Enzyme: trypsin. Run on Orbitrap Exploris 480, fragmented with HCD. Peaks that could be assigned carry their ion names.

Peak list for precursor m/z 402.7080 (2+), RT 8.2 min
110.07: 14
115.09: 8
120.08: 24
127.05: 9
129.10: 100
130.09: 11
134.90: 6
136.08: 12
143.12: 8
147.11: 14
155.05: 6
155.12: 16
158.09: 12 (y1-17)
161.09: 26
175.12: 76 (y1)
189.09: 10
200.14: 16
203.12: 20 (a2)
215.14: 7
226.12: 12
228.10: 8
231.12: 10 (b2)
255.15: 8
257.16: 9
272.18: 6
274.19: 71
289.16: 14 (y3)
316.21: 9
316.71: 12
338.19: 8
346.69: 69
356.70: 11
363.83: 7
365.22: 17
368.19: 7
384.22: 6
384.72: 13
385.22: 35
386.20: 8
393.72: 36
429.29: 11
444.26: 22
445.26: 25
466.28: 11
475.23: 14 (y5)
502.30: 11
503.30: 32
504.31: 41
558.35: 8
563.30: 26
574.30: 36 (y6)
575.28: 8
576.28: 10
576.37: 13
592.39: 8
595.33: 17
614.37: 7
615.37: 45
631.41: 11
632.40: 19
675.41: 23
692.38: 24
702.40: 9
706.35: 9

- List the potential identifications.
  VMVADGGR (good)

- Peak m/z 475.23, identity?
  Peak m/z 475.23 -> y5: the last 5 residues (ADGGR), charge 1+.

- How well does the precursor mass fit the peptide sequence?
  +6.8 ppm, based on a calculated m/z of 402.7053.

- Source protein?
  histidine kinase (C3Y92_00475, A0A4P6HHG9, Solidesulfovibrio carbinolicus), residues 609 to 616.